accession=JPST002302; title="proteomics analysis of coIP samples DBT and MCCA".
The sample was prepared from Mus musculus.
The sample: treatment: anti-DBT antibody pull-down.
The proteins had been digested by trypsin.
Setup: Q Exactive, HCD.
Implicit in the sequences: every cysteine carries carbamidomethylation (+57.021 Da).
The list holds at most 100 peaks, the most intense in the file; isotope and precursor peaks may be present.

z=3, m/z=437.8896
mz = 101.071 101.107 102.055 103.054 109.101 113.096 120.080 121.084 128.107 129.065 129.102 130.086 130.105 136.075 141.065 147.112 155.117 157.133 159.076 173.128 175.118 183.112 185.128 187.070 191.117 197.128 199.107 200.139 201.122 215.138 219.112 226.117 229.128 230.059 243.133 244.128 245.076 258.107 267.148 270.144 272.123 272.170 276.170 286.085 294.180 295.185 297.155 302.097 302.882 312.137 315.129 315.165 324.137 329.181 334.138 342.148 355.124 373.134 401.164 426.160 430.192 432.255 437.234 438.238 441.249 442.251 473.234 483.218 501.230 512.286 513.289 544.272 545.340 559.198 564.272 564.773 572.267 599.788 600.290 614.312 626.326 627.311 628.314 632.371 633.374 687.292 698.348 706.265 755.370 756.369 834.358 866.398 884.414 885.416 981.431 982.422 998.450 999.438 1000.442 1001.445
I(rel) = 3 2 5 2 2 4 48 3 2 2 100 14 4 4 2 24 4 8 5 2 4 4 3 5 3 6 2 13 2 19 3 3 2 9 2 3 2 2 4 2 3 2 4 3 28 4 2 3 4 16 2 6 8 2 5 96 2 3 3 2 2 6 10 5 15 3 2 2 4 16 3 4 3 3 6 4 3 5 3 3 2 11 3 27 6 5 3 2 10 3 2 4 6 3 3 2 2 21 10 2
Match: IAKDEGAN[Deamidated]AFFK
Conf.: 0.98
Chemical formula: C60H90N14O19
Calculated mass: 1310.6507 Da
Mass error: -2.8 ppm
Backbone bonds with an ion: 11 of 11
Taxon: Mus musculus
Measured neutral mass: 1310.647 Da
Stretches of unproven order: none
Peaks accounted for: imm. K at 101.107, imm. E at 102.055, imm. F at 120.080, imm. F 13C at 121.084, y1-H2O at 129.102, y1-NH3 at 130.086, y1-H2O 13C at 130.105, y1 at 147.112, a2 at 157.133, b2 at 185.128, int EGA at 258.107, b5-H2O 2+ at 270.144, y2-H2O at 276.170, y2 at 294.180, y2 13C at 295.185, int DEG at 302.097, int GAN[Deamidated]A at 315.129, int AKD at 315.165, int N[Deamidated]AF at 334.138, int DEGA at 373.134, int KDEG at 430.192, y3 at 441.249, y3 13C at 442.251, b10-NH3 2+ at 501.230, y4 at 512.286, y4 13C at 513.289, y10 2+ at 564.272, y10 2+ 13C at 564.773, y11 2+ at 599.788, y11 2+ 13C at 600.290, b6 at 614.312, y5 at 627.311, y5 13C at 628.314, y6 at 698.348, y7 at 755.370, y7 13C at 756.369, y8-H2O at 866.398, y8 at 884.414, y8 13C at 885.416, y9-H2O at 981.431, y9 at 999.438, y9 13C at 1000.442, y9 13C2 at 1001.445